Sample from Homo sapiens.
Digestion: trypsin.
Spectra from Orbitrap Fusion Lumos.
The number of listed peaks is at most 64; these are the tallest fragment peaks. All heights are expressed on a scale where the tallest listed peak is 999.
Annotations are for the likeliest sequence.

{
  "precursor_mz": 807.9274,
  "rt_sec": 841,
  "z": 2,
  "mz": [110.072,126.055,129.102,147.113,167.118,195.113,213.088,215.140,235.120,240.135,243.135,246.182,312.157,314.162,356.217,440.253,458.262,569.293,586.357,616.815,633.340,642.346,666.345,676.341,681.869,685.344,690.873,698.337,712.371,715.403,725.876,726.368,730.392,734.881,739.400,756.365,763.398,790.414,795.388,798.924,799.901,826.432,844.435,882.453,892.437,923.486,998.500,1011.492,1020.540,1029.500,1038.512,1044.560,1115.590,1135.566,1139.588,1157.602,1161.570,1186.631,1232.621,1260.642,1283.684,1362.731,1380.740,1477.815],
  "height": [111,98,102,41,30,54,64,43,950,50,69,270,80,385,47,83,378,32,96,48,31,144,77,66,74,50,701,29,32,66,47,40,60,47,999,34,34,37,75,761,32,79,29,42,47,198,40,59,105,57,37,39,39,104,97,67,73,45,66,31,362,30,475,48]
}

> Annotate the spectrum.
739.400 (y(14)++); 235.120 (b(2)); 798.924 (precursor-H2O++); 690.873 (y(13)++); 1380.740 (y(13)); 314.162 (b(3)-H2O); 458.262 (y(4)); 1283.684 (y(12)); 246.182 (y(2)); 642.346 (y(12)++); 110.072 (H immonium); 129.102 (y(1)-H2O); 1139.588 (b(11)-H2O); 586.357 (y(5)); 440.253 (y(4)-H2O); 312.157 (internal PDV); 826.432 (y(7)-H2O); 681.869 (y(13)-H2O++); 243.135 (internal LE); 1157.602 (b(11)); 676.341 (b(13)-H2O++); 715.403 (y(6)); 213.088 (internal PD); 730.392 (y(14)-H2O++); 1011.492 (b(10)-H2O); 1029.500 (b(10)); 195.113 (internal PP); 685.344 (b(13)++); 240.135 (internal PAA); 725.876 (b(14)-H2O++); 734.881 (b(14)++); 1186.631 (y(11)); 215.140 (internal LE-CO); 882.453 (b(9)-H2O); 147.113 (y(1)); 726.368 (b(14)-NH3++); 1044.560 (y(9)); 1115.590 (y(10)); 569.293 (internal PAASLE); 633.340 (y(12)-H2O++); 167.118 (internal PP-CO); 1362.731 (y(13)-H2O); 844.435 (y(7))

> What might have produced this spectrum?
#1 HPPPAASLEEKPDVK	confident